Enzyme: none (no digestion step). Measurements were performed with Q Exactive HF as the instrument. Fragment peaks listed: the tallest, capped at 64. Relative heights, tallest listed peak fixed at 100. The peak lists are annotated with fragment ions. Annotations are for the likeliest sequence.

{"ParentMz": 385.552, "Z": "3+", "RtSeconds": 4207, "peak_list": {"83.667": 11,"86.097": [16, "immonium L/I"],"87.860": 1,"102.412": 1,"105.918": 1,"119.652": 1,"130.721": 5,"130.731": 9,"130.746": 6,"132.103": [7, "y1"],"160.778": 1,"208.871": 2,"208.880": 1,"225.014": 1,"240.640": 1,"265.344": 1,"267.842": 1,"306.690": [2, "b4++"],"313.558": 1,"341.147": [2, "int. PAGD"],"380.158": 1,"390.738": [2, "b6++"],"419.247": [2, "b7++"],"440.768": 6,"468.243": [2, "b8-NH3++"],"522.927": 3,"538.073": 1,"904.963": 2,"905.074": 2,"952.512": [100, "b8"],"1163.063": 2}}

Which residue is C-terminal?
Leucine or isoleucine (L/I).

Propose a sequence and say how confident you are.
RRWLPAGDAL - 99%

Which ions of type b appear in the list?
b4, b6, b7 and b8.